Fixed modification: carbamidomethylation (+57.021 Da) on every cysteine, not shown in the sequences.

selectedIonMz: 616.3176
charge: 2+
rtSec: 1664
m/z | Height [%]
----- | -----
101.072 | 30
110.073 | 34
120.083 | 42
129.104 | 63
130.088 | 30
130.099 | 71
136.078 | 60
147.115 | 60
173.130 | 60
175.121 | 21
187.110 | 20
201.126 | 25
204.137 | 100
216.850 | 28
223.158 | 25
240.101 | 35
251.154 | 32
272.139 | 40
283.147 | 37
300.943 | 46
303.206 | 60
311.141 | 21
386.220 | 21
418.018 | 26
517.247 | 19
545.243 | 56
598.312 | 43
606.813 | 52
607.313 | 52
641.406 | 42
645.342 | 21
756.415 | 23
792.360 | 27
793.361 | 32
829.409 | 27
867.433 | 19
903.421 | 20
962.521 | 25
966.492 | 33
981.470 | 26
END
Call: ANGSM(ox)NPQIVGK
Estimated probability: 90%
Competing matches: none
Calculated mass: 1230.6027 Da
Mass error: +14.6 ppm
Intensity explained: 30%
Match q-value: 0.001
Protein match: Acetaldehyde dehydrogenase (Acetylating) (RAK27_04075, A0AAW9K6A1)
Location: 294-305
Observed mass: 1230.621 Da
Fragment ions:
101.07: Q immonium
129.10: y1-H2O
130.09: y1-NH3
147.12: y1
187.11: y2-NH3
204.14: y2
303.21: y3
607.31: prec-H2O^2+
641.41: y6

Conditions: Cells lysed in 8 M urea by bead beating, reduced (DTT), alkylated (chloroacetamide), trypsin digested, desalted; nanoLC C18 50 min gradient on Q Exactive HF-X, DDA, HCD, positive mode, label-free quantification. Recorded for this sample: material: bacterial cells; medium: meat simulation medium; time: exponential growth phase. Digestion enzyme: trypsin. How were the spectra acquired? On Q Exactive HF-X, using HCD.